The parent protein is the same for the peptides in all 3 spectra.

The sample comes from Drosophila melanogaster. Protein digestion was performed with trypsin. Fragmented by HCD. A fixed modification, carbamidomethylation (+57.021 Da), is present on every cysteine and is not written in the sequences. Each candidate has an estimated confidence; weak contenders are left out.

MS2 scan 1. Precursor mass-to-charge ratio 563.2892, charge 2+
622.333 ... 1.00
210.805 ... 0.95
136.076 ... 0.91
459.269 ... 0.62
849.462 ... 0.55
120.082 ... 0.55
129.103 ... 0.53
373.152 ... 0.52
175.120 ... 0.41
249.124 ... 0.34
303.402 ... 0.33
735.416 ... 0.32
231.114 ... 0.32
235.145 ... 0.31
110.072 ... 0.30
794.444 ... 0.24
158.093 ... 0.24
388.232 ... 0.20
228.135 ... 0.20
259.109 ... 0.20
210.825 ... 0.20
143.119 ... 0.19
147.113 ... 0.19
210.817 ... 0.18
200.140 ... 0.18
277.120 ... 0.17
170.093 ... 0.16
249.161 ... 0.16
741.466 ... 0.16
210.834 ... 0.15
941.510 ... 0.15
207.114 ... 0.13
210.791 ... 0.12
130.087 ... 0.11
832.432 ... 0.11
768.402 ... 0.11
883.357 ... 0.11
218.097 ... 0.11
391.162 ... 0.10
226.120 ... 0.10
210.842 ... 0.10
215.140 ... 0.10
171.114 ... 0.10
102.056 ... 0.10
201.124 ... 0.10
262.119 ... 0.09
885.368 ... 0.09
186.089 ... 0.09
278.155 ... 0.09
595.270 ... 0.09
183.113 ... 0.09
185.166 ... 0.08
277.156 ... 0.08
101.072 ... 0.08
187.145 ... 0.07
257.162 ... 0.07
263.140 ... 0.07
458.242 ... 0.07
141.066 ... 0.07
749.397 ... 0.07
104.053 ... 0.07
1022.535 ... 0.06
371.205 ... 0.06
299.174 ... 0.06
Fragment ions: 175.120 = y1; 388.232 = y3; 459.269 = y4; 622.333 = y5; 735.416 = y6; 849.462 = y7; 277.120 = b2; 391.162 = b3; 158.093 = y1-NH3; 257.162 = y2-NH3; 371.205 = y3-NH3; 832.432 = y7-NH3; 259.109 = b2-H2O; 373.152 = b3-H2O; 102.056 = a1; 249.124 = a2; 186.089 = AN internal; 200.140 = NL-CO internal; 228.135 = NL internal; 249.161 = LY-CO internal; 262.119 = FN internal; 277.156 = LY internal; 120.082 = immonium F; 136.076 = immonium Y
Candidate peptides:
  EFNLYANVR [confident]

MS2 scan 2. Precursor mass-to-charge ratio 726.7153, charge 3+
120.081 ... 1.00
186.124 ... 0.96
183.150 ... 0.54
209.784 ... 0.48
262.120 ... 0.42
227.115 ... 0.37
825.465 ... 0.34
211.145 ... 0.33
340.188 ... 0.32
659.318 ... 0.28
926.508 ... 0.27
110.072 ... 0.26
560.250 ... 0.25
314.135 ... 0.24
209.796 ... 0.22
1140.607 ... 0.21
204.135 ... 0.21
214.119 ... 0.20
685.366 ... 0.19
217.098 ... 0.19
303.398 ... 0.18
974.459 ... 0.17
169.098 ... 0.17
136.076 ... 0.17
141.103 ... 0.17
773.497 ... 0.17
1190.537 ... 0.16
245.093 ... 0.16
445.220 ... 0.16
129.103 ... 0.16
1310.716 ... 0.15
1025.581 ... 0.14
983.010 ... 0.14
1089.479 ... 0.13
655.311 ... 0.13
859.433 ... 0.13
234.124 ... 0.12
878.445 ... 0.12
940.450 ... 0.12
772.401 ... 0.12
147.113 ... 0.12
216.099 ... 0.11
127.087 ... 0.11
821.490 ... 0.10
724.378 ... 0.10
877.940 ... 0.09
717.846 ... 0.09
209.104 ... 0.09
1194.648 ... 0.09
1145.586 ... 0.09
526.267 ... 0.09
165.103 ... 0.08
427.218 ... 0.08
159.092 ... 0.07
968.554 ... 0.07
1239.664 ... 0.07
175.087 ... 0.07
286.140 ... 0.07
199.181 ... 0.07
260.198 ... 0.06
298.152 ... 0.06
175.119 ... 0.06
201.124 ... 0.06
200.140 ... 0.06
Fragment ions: 147.113 = y1; 204.135 = y2; 825.465 = y8; 926.508 = y9; 1025.581 = y10; 1140.607 = y11; 1239.664 = y12; 1310.716 = y13; 877.940 = y16^2; 983.010 = y18^2; 214.119 = b2; 129.103 = y1-H2O; 186.124 = a2; 286.140 = AVD internal; 340.188 = PIE internal; 526.267 = PIEW internal; 655.311 = PIEWE internal; 159.092 = immonium W; 878.445 = y16^2 iso1
Candidate peptides:
  NVPIEWEAVDVTPVRGPDGK [confident]

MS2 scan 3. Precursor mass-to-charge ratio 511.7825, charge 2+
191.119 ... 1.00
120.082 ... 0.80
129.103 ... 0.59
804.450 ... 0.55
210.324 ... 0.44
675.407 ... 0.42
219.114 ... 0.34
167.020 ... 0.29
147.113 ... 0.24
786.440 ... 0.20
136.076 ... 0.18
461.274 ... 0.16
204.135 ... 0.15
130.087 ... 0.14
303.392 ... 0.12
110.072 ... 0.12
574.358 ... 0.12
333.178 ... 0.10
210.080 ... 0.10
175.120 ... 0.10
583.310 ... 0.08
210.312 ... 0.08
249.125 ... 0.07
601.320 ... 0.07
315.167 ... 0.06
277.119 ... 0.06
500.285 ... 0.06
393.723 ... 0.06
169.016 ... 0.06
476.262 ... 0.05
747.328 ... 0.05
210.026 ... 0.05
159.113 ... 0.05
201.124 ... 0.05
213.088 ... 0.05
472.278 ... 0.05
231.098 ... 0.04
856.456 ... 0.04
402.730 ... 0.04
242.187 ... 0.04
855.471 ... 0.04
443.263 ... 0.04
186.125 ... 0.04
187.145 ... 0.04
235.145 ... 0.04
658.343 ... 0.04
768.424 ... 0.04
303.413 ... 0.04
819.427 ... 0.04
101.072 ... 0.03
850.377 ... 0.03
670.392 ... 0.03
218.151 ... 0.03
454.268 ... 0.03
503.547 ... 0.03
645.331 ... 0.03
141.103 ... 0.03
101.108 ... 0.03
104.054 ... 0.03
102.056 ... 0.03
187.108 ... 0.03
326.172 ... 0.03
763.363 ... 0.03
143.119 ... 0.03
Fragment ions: 147.113 = y1; 204.135 = y2; 333.178 = y3; 461.274 = y4; 574.358 = y5; 675.407 = y6; 804.450 = y7; 402.730 = y7^2; 476.262 = y8^2; 219.114 = b2; 819.427 = b7; 129.103 = y1-H2O; 130.087 = y1-NH3; 186.125 = y2-H2O; 187.108 = y2-NH3; 315.167 = y3-H2O; 443.263 = y4-H2O; 786.440 = y7-H2O; 393.723 = y7-H2O^2; 191.119 = a2; 213.088 = ET-H2O internal; 231.098 = ET internal; 242.187 = IK internal; 249.125 = FE-CO internal; 277.119 = FE internal; 472.278 = ETIK internal; 101.108 = immonium K; 102.056 = immonium E; 120.082 = immonium F
Candidate peptides:
  AFETIKEGK [confident]

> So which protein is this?
Probable isocitrate dehydrogenase [NAD] subunit alpha, mitochondrial (Idh3a, Q9VWH4).

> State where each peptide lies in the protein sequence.
NVPIEWEAVDVTPVRGPDGK (74-93), EFNLYANVR (133-141), AFETIKEGK (346-354).

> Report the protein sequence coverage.
The peptides cover 38 of the 377 residues, i.e. 10%.